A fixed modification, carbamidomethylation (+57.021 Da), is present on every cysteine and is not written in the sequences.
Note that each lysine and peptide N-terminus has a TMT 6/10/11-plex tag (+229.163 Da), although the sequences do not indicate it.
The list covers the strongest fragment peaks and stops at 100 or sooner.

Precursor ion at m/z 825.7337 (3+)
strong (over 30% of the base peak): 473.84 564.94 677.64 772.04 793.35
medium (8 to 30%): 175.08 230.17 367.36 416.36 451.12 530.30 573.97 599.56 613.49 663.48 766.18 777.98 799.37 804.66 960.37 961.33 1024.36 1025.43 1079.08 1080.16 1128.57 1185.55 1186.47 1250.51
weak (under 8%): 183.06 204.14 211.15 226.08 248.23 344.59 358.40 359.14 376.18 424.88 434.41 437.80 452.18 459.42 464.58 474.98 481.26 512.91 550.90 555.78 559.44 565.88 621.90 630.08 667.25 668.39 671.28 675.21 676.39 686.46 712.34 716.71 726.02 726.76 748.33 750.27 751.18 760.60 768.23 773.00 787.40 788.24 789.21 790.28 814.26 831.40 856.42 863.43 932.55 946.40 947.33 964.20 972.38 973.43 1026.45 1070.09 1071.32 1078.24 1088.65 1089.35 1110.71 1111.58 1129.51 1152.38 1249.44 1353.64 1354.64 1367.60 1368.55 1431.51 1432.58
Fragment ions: 175.08: y1, 359.14: b1, 416.36: b3^2+, 451.12: y3, 452.18: y3 13C, 473.84: b4^2+, 530.30: b5^2+, 564.94: b6-H3PO4^2+, 613.49: b7-H3PO4^2+, 667.25: y5, 677.64: b8-H3PO4^2+, 726.02: b9-H3PO4^2+, 766.18: b9-H2O^2+ or b9-NH3^2+, 793.35: prec-H3PO4^3+, 946.40: b4, 947.33: b4 13C, 964.20: b13-H3PO4^2+, 1024.36: y8, 1128.57: b6-H3PO4, 1129.51: b6-H3PO4 13C, 1152.38: y9, 1249.44: y10, 1353.64: b8-H3PO4, 1431.51: y12-H3PO4, 1432.58: y12-H3PO4 13C
Match: EKDDLS[Phospho]PQPLM[Oxidation]TDFER
How sure: confident, 99%
Not ruled out: none found
PTMs: phosphorylation on S6 and oxidation on M11
Monoisotopic mass: 2474.1806 Da
Observed mass: 2474.179 Da
Order not shown by the fragments: K2-D3, P9-M11, T12-D13, F14-E15

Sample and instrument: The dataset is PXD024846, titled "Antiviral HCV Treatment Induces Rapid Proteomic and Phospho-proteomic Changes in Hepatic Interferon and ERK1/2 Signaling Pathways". Sample organism: Homo sapiens. The sample: material: liver biopsy; clinical group: chronic hepatitis C virus infection; treatment: before and after direct-acting antiviral therapy mixed in TMT plex. MS/MS acquired on Orbitrap Fusion. Fragment masses are of low resolution, good to about 0.5 m/z.